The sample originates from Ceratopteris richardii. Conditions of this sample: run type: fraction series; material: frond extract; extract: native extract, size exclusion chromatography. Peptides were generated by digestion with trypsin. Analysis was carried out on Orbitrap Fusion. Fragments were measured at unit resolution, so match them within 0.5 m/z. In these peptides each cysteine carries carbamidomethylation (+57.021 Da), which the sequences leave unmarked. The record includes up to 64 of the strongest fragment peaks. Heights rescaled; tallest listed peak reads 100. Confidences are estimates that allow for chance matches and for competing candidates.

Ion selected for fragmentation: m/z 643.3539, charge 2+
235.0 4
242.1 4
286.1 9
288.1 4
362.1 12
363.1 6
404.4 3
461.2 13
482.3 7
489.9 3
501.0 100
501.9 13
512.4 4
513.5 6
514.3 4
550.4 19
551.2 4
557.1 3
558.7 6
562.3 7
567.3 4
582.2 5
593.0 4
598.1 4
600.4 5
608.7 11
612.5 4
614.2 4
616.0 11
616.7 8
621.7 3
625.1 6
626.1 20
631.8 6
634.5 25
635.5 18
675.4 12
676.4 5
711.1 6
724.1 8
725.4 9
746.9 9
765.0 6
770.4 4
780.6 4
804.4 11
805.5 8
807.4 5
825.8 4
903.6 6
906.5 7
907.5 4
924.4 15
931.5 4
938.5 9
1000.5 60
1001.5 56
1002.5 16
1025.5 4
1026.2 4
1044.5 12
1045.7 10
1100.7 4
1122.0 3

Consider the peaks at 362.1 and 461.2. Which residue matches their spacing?
The two peaks differ by 99.1; this matches valine (V), residue mass 99.1.

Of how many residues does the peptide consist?
Peptide length = 12 residues.

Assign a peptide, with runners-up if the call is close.
ADVPVELTVSQK
Reliability: firm

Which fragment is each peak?
501.0 y9^2 | 1000.5 y9 | 634.5 precursor-18^2 | 550.4 y10^2 | 924.4 b9 | 461.2 y4 | 675.4 y6 | 362.1 y3 | 804.4 y7 | 286.1 b3 | 562.3 y5 | 906.5 b9-18 | 482.3 b5 | 676.4 y6 13C | 807.4 b8-18 | 907.5 b9-18 13C